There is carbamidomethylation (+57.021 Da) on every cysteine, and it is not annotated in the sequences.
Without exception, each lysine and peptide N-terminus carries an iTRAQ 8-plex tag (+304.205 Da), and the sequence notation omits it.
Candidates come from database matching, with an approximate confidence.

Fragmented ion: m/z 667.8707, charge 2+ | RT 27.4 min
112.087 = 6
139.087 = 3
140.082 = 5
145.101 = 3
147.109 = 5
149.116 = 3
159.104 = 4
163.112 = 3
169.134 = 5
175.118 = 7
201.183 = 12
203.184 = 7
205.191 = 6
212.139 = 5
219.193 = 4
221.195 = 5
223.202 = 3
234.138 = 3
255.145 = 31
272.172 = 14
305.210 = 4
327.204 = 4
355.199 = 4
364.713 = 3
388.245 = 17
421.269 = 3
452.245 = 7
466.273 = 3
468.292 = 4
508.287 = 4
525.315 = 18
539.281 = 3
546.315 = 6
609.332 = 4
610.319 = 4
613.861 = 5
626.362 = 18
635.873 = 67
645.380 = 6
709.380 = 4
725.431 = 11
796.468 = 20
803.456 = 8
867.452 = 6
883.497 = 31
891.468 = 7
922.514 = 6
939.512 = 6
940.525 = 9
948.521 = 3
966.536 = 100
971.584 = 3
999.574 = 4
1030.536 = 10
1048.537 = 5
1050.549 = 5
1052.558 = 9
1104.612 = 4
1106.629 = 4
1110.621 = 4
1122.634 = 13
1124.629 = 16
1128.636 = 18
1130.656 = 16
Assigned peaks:
  175.118 y1 +R
  272.172 y2 +P
  468.292 y4 +PV
  525.315 y5 +G
  626.362 y6 +T
  725.431 y7 +V
  796.468 y8 +A
  883.497 y9 +S
  452.245 b1 +M(+15.99)
  539.281 b2 +S
  610.319 b3 +A
  709.380 b4 +V
  867.452 b6 +TG
  255.145 y2-NH3
  508.287 y5-NH3
  609.332 y6-NH3
  546.315 b3-CH4SO
  803.456 b6-CH4SO
  999.574 b8-CH4SO
  635.873 p-CH4SO²⁺
  355.199 internal-VTGP
  112.087 immonium R-NH3
  305.210 whole tag
Peptide: M(+15.99)SAVTGPVPR (0.99)
Mods: oxidation on M1 | Molecular formula: C50[13C]7H99N16[15N]O17S | Monoisotopic mass: 1333.7331 Da | Precursor mass error: -4.7 ppm | Share of listed intensity explained: 45% | Bonds covered: 8 of 9

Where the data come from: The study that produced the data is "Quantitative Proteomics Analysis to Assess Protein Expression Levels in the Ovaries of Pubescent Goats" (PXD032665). Origin (species): Capra hircus. Conditions of this sample: strain: Anhui white goat; material: ovary; itraq mix: prepubertal and pubertal ovaries. The protein sample was treated with trypsin for digestion. Data were collected on Q Exactive HF.